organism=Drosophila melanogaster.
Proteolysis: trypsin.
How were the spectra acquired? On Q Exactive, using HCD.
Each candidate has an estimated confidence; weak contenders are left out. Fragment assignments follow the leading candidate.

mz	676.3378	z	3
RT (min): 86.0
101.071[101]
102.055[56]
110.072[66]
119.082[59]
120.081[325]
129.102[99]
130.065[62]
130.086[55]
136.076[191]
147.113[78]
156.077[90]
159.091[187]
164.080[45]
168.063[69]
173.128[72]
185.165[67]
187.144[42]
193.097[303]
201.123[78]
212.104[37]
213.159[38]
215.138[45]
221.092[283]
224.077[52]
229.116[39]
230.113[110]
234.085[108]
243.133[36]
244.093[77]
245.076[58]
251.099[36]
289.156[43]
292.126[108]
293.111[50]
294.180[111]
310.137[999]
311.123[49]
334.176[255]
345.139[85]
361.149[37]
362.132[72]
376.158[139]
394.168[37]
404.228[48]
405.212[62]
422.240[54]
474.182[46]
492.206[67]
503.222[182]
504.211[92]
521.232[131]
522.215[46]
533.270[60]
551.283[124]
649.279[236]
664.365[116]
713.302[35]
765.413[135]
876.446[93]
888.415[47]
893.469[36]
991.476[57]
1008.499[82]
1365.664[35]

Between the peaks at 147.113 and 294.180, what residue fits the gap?
Observed difference: 147.067. Matching residue: phenylalanine (F). Residue mass: 147.068.

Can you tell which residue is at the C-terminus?
Lysine, K.

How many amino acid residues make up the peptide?
The peptide is 17 residues long.

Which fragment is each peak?
  147.11 y1+
  294.18 y2+
  422.24 y3+
  551.28 y4+
  664.37 y5+
  765.41 y6+
  893.47 y7+
  1008.50 y8+
  1365.66 y11+
  221.09 b2+
  334.18 b3+
  129.10 y1-H2O+
  130.09 y1-NH3+
  404.23 y3-H2O+
  405.21 y3-NH3+
  533.27 y4-H2O+
  876.45 y7-NH3+
  991.48 y8-NH3+
  888.42 b8-H2O+
  193.10 a2+
  345.14 int. TQD
  474.18 int. TQDE
  101.07 imm. Q
  102.06 imm. E
  120.08 imm. F
  136.08 imm. Y

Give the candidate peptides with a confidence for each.
GYLVTQDELDQTLEQFK, probability 99%

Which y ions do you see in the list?
y1, y2, y3, y4, y5, y6, y7, y8 and y11.

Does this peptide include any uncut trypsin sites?
Zero.

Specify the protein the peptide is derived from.
DNA-directed RNA polymerases I, II, and III subunit RPABC1 (Polr2E, Q7JZF5), residues 25 to 41.

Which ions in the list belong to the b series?
b2 and b3.